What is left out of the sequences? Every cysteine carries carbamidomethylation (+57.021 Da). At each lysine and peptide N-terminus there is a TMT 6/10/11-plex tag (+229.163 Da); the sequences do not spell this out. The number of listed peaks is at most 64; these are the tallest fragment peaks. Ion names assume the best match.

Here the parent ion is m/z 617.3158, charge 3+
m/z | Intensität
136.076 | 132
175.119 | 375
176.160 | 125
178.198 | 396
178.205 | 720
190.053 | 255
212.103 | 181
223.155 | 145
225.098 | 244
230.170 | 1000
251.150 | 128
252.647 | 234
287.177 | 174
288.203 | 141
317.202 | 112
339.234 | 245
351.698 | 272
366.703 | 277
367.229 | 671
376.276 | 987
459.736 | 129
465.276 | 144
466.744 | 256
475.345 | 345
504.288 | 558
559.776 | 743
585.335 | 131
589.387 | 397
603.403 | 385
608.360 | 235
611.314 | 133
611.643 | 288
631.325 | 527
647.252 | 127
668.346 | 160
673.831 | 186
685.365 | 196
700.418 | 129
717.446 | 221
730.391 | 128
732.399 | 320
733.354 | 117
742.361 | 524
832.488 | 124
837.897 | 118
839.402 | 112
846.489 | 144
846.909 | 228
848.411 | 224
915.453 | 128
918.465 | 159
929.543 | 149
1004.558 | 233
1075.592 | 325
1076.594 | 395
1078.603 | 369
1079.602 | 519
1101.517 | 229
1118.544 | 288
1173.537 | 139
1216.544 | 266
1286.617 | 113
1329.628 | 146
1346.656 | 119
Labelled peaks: 175.119 y1, 288.203 y2, 287.177 y4(2+), 351.698 y5(2+), 466.744 y7(2+), 1118.544 y9, 559.776 y9(2+), 1346.656 y11, 673.831 y11(2+), 742.361 y12(2+), 367.229 b1, 504.288 b2, 252.647 b2(2+), 732.399 b4, 366.703 b4(2+), 918.465 b6, 459.736 b6(2+), 685.365 y5-NH3, 915.453 y7-NH3, 1101.517 y9-NH3, 1216.544 y10-NH3, 1329.628 y11-NH3, 733.354 y12-H2O(2+), 339.234 a1, 611.314 precursor-H2O(3+), 611.643 precursor-NH3(3+), 223.155 internal HL-CO, 251.150 internal HL, 230.170 whole tag
Peptide matches:
#1 HHLDGETEEERIR | firm
Modifications: only the fixed ones
Chemical formula: C74[13C]4H125N24[15N]O27
Mass error: -1.4 ppm
Backbone bonds with an ion: 8 of 12
Protein's organism: Mus musculus
Precursor neutral mass: 1848.926 Da
Order not fixed by the main ion series: L3-D4, G5-E6, T7-E8, E10-R11
Likely co-fragmented peptide: SAQDVQK, charge 2, m/z 617.36; its peaks: 376.276 y1, 603.403 y3, 631.325 b4, 730.391 b5, 846.489 y5

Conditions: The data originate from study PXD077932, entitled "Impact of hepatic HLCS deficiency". The sample was prepared from Mus musculus. Conditions of this sample: run type: fraction series; material: liver; genotype: Hlcs floxed; time: 24 h fasted; tmt mix: eGFP-injected control and iCre-injected Hlcs liver knockout; fraction: 16. The digestion used trypsin. The fragmentation method was HCD, and the measurements were made on Orbitrap Fusion Lumos.